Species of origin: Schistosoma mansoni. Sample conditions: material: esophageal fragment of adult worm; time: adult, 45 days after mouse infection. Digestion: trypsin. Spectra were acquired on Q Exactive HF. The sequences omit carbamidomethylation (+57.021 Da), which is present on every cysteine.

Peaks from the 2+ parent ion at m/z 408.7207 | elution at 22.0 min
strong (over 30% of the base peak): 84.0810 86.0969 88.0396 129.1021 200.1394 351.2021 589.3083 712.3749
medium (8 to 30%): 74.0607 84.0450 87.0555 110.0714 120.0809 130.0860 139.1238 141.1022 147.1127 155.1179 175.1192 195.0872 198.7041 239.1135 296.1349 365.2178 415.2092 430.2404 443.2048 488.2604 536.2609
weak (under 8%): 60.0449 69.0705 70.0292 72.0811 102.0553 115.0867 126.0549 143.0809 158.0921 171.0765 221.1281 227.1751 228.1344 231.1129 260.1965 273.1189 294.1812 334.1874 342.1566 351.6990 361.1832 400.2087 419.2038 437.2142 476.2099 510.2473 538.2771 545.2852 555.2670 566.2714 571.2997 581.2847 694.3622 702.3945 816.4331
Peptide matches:
1. NITHGFK	0.99
Modified residues: none | Molecular formula: C37H57N11O10 | Mass error: -2.6 ppm | Backbone bonds with an ion: 6 of 6 | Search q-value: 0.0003 | Neutral mass: 815.427 Da | Stretches of unproven order: none
Ions assigned: 74.0607 T immonium, 84.0810 K-NH3 immonium, 86.0969 L/I immonium, 87.0555 a1, 110.0714 H immonium, 120.0809 F immonium, 129.1021 y1-H2O, 130.0860 y1-NH3, 147.1127 y1, 195.0872 internal HG, 200.1394 a2, 228.1344 b2, 239.1135 internal TH, 294.1812 y2, 296.1349 internal THG, 342.1566 internal HGF, 351.2021 y3, 351.6990 y6^2, 400.2087 precursor-NH3^2, 443.2048 internal THGF, 488.2604 y4, 571.2997 y5-H2O, 589.3083 y5, 702.3945 y6, 816.4331 precursor